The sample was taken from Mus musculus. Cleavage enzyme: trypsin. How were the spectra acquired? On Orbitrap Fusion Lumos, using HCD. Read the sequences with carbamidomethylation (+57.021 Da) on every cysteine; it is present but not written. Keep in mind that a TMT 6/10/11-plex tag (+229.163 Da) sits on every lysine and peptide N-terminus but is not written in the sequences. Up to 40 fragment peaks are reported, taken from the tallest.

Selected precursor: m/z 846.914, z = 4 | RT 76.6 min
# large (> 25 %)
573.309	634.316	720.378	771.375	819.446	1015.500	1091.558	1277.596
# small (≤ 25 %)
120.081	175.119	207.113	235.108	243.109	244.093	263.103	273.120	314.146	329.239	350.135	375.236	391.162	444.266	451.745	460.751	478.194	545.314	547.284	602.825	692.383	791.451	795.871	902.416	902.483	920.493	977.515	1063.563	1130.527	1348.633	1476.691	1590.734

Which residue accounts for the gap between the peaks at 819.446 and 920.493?
Difference 101.047, in line with threonine (T) (residue mass 101.048).

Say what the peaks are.
175.119: y1, 375.236: y3, 547.284: y5, 634.316: y6, 771.375: y7, 902.416: y8, 1015.500: y9, 1130.527: y10, 1277.596: y11, 1348.633: y12, 1476.691: y13, 1590.734: y14, 795.871: y14²⁺, 329.239: b1, 444.266: b2, 573.309: b3, 720.378: b4, 819.446: b5, 920.493: b6, 977.515: b7, 1091.558: b8, 902.483: b6-H2O, 545.314: a3, 692.383: a4, 791.451: a5, 1063.563: a8, 207.113: internal-SF-CO, 235.108: internal-SF, 243.109: internal-NQ, 244.093: internal-DQ, 263.103: internal-FD, 273.120: internal-TGN, 314.146: internal-NQA, 350.135: internal-SFD, 391.162: internal-FDQ, 478.194: internal-SFDQ, 120.081: Imm-F

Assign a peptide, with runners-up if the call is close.
1. VDEFVTGNLSFDQINQAFDLMHSGDSIR [very strong]

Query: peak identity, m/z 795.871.
The peak at m/z 795.871 is y14²⁺: the last 14 residues (NQAFDLMHSGDSIR), charge 2+.

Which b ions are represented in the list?
b1, b2, b3, b4, b5, b6, b7 and b8.

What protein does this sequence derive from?
Alcohol dehydrogenase class-3 (Adh5, P28474), residues 342 to 369.